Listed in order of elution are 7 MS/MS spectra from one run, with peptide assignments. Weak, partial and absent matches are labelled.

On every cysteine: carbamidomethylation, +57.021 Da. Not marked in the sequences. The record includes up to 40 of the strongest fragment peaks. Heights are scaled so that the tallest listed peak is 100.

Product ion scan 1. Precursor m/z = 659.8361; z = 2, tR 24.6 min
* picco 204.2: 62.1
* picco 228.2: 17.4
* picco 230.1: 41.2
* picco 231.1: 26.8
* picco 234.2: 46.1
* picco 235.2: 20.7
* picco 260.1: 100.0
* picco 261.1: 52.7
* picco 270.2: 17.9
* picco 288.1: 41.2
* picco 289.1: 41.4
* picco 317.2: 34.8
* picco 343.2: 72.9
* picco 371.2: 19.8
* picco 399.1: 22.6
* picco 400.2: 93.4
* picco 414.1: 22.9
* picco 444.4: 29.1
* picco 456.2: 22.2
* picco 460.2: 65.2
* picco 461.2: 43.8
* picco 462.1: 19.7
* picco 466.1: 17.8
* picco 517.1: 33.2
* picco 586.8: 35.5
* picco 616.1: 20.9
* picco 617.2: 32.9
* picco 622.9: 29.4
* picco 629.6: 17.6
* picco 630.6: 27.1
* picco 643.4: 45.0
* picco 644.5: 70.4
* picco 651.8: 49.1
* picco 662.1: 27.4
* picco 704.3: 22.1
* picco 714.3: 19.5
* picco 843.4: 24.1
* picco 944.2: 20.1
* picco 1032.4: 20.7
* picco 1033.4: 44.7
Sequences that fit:
  TWNDITKPESK 0.50
Assigned peaks: 234.2 = y2 | 260.1 = a2 | 270.2 = b2-H2O | 288.1 = b2 | 460.2 = y4 | 517.1 = b4 | 586.8 = b10++ | 714.3 = b6-NH3

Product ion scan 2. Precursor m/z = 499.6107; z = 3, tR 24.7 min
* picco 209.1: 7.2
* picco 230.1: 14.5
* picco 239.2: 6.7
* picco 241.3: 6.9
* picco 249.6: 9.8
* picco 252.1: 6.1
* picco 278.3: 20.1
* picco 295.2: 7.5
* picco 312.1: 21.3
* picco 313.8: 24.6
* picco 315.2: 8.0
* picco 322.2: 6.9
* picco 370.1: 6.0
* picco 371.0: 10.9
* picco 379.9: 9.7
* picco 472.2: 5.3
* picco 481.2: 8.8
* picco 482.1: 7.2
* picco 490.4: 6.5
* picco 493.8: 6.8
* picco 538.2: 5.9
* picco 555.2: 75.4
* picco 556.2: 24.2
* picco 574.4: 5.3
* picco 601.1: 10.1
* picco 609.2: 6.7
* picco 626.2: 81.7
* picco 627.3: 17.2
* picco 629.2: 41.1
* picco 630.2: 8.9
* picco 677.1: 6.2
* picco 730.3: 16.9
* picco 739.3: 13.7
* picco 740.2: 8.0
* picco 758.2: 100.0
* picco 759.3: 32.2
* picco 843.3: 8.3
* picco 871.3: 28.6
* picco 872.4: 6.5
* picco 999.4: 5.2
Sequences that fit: no peptide assigned

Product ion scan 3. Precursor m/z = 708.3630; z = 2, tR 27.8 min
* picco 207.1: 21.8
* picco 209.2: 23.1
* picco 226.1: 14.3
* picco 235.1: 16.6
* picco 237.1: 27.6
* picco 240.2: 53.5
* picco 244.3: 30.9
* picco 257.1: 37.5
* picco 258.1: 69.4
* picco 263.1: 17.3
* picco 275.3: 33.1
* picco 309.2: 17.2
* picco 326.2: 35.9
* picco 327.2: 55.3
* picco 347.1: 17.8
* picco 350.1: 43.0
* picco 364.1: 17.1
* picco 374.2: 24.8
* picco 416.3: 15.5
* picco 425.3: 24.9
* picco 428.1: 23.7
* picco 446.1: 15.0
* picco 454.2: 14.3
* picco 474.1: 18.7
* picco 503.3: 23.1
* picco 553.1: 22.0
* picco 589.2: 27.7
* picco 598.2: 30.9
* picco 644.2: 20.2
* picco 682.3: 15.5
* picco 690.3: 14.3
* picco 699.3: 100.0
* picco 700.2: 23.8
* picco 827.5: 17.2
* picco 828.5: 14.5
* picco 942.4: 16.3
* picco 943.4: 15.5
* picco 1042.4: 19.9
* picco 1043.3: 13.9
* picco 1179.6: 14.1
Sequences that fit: no peptide assigned

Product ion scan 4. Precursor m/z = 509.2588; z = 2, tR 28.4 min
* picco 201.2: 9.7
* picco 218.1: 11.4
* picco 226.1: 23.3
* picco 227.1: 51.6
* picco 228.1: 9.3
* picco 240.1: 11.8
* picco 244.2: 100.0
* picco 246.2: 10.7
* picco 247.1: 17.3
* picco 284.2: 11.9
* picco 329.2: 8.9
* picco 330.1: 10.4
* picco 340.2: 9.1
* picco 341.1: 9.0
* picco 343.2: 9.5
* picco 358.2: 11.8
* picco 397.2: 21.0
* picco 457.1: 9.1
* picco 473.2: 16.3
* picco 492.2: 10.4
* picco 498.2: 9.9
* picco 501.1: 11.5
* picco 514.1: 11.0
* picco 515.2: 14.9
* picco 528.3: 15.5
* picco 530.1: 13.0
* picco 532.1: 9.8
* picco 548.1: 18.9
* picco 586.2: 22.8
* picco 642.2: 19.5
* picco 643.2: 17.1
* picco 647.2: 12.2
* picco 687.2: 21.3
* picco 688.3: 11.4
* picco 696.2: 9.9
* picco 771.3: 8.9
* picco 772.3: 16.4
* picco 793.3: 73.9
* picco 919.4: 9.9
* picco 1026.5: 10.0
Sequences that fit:
  AEESILELN 0.70
Assigned peaks: 201.2 = b2 | 246.2 = y2 | 330.1 = b3 | 530.1 = b5 | 772.3 = b7

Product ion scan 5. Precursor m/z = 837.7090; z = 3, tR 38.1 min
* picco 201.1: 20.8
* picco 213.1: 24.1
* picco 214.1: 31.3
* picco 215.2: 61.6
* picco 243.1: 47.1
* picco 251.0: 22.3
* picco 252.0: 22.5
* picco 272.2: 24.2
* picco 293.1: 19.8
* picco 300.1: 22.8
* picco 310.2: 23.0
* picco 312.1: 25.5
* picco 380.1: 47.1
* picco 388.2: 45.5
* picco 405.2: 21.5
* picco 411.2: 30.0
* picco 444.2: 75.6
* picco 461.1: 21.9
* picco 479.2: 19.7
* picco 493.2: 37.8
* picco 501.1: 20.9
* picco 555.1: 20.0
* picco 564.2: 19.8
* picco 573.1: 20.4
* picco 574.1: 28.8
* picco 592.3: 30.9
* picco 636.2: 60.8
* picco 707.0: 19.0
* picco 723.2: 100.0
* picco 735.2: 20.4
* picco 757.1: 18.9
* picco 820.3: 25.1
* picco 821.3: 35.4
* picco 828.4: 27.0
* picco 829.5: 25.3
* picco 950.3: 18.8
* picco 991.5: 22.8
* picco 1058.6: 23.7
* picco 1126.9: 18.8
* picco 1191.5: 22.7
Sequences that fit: unassigned

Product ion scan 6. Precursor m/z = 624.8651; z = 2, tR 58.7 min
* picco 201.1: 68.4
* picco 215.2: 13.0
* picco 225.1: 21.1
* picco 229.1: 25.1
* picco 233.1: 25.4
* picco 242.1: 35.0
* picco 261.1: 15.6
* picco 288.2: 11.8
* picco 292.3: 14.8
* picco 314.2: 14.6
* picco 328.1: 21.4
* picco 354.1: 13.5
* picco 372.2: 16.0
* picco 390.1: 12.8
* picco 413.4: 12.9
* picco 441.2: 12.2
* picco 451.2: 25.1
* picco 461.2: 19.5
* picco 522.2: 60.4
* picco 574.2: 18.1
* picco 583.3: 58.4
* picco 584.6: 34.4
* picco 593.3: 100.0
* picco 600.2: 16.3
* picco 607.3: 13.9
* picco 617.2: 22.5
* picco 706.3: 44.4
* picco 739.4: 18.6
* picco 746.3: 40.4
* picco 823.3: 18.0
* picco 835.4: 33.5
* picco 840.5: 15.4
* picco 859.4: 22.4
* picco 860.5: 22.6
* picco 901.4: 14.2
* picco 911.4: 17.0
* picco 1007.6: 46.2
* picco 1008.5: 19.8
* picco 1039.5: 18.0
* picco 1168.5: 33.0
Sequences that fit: unassigned

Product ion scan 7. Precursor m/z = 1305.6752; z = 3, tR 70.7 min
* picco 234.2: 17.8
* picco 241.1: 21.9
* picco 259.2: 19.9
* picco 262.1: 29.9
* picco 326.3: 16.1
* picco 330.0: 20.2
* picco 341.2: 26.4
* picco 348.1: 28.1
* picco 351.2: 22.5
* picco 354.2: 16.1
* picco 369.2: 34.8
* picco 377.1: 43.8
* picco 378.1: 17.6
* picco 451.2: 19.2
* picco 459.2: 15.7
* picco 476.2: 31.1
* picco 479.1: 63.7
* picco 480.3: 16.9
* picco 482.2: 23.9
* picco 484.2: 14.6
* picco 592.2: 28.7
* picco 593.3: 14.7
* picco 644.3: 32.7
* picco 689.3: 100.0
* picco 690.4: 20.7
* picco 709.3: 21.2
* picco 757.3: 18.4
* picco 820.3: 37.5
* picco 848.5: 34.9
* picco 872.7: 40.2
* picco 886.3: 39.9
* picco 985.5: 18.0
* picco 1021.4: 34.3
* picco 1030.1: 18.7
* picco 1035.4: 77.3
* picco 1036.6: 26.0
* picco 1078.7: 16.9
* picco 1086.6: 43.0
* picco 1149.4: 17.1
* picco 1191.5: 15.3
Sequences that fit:
  GNSLPDLYQHLAGTLPSYMIPASIINISQMPLTSSGK 0.90
Precursor mass error: +2.0 ppm
Cleavages seen: 8 of 36
From protein: Plipastatin synthase subunit B (ppsB, P39846)
Assigned peaks: 241.1 = b3-H2O | 354.2 = b4-H2O | 378.1 = y4 | 451.2 = b5-H2O | 479.1 = y5 | 592.2 = y6 | 593.3 = y6 iso1 | 689.3 = y7 | 690.4 = y7 iso1 | 820.3 = y8 | 872.7 = y17++ | 985.5 = y19-H2O++ | 1021.4 = b19-H2O++ or b19-NH3++ | 1030.1 = b19++ | 1035.4 = y10 | 1086.6 = b20++

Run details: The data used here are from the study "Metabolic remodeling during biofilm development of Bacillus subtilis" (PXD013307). The specimen is from Bacillus subtilis subsp. subtilis NCIB 3610 = ATCC 6051 = DSM 10. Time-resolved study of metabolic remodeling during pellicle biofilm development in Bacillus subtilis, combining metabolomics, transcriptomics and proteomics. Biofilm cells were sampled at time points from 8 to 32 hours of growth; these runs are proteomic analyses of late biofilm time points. Sample conditions: strain: NCIB 3610; material: pellicle biofilm cells; time: 32 h. The protease here was trypsin. Ion dissociation was performed by HCD. Low-resolution MS/MS; allow 0.5 m/z on fragment masses.